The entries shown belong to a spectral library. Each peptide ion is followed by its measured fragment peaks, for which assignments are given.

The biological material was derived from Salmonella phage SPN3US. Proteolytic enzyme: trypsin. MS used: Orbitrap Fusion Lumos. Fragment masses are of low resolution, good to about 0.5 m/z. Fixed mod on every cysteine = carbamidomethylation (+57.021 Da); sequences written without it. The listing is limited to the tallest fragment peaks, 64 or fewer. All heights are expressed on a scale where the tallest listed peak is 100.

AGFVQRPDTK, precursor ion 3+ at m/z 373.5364
101.2 (9.4)
120.2 (100.0) imm F
121.2 (4.5)
129.1 (49.0) b2 or y1-H2O
130.1 (23.8)
147.1 (34.0) y1
157.1 (4.3)
171.2 (3.7)
175.2 (13.1)
177.1 (42.2)
185.2 (5.6)
186.2 (4.3)
187.2 (5.5)
199.2 (10.2)
205.1 (14.7)
213.1 (7.8)
219.2 (20.9)
228.2 (4.2)
230.2 (14.2) y2-H2O
231.1 (4.7)
247.3 (4.2)
248.1 (63.8) y2
249.2 (4.9)
260.2 (6.8)
268.1 (9.2)
276.3 (4.3)
285.1 (7.0)
304.2 (4.1)
341.9 (3.6)
356.2 (5.3)
364.0 (3.9)
369.2 (4.0)
384.2 (7.3)
422.3 (13.3) y7^2+
442.3 (5.6) y4-H2O
460.2 (8.7) y4
472.9 (8.2)
480.2 (4.6)
495.7 (4.2) y8^2+
497.2 (22.9)
498.2 (4.6)
524.3 (10.3) y9^2+
531.3 (3.8)
532.3 (3.5)
533.3 (4.0)
588.2 (5.2)
596.2 (33.4)
597.2 (7.8)
598.2 (6.1)
599.3 (5.0)
616.3 (13.6) y5
697.3 (3.6)
715.4 (3.6)
726.3 (9.5)
727.3 (8.8)
728.3 (5.9)
743.3 (16.7)
744.3 (33.1) y6
745.3 (6.9) y6 iso1
800.3 (31.8)
801.3 (8.6)
825.4 (3.3)
843.4 (21.5) y7
844.4 (6.6) y7 iso1
ID confidence: confident, 99%

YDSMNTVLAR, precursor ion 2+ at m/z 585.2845
110.2 (16.5)
120.2 (8.9)
129.2 (15.6)
130.2 (8.3)
136.2 (100.0)
143.1 (10.5)
147.2 (11.3)
167.1 (8.5)
169.2 (7.2)
175.2 (21.5) y1
191.2 (11.8)
195.1 (9.2)
204.2 (9.4)
207.2 (8.9)
233.2 (27.8)
234.2 (20.9)
239.2 (20.3)
246.2 (18.3) y2
251.1 (41.6) a2
279.1 (59.2) b2
304.1 (8.1)
348.2 (24.6) b3-H2O
358.3 (7.4)
359.3 (31.8) y3
364.2 (11.5)
366.2 (32.4) b3
367.4 (7.6)
372.3 (8.9)
403.2 (14.7)
405.4 (14.0)
408.4 (19.3)
409.3 (11.2)
418.3 (18.0)
437.4 (8.1)
445.6 (9.2)
458.3 (29.2) y4
486.3 (13.8)
532.2 (18.0)
559.3 (38.9) y5
567.4 (12.4)
568.3 (7.4)
576.5 (18.0) precursor-H2O^2+
579.3 (8.1)
582.2 (10.0)
624.3 (8.5)
641.3 (7.3)
655.4 (7.4) y6-H2O
656.3 (13.2) y6-NH3
673.4 (84.0) y6
674.3 (8.4) y6 iso1
718.3 (9.2)
738.3 (10.9)
758.3 (8.0)
804.4 (30.1) y7
805.3 (7.8) y7 iso1
815.4 (18.2)
816.5 (14.2)
839.3 (10.6)
874.4 (7.3) y8-NH3
890.4 (10.4)
891.4 (95.8) y8
892.4 (10.2) y8 iso1
916.4 (7.6)
1006.4 (47.2) y9
ID confidence: confident, 99%

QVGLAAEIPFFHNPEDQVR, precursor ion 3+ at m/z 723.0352
110.2 (29.3) imm H
120.1 (33.3) imm F
129.2 (20.1)
136.2 (31.0)
143.2 (23.8)
159.1 (19.1)
171.2 (20.8)
175.2 (33.8) y1
182.2 (22.9)
183.2 (55.3)
185.1 (21.2)
199.2 (40.4)
200.3 (86.8) a2
201.2 (32.8)
210.2 (19.1) b2-H2O
211.2 (30.3)
212.1 (30.8)
215.2 (18.7)
217.2 (19.1)
227.2 (27.2)
228.2 (40.3) b2
243.2 (18.5)
245.2 (21.2)
272.2 (43.4)
285.3 (29.0) b3
338.2 (31.1)
353.3 (38.7)
380.2 (18.4) b4-H2O
381.2 (38.0) y9^3+ or b4-NH3
398.3 (24.1) b4
402.3 (30.8) y3
442.3 (24.5)
452.3 (27.1) b5-NH3
464.3 (23.8)
469.3 (18.1) b5
487.2 (24.9)
497.5 (32.5)
545.5 (22.0)
571.5 (21.5) y9^2+
610.3 (25.6)
643.3 (20.3)
651.3 (30.0)
652.4 (18.8)
659.4 (36.4)
662.4 (18.9)
693.3 (77.1) y11^2+
694.0 (100.0)
695.5 (22.3)
705.4 (35.0)
711.6 (20.8)
714.5 (22.3)
717.3 (57.6) precursor-H2O^3+
743.3 (67.5) y6
744.3 (32.3) y6 iso1
750.2 (42.6) y12^2+
775.4 (22.3)
814.6 (26.6) y13^2+
850.4 (30.9) y14^2+
857.4 (39.5) y7
858.4 (25.3) y7 iso1
885.9 (42.5)
927.5 (79.0)
970.8 (33.7) y17^2+
994.4 (27.0) y8
ID confidence: confident, 99%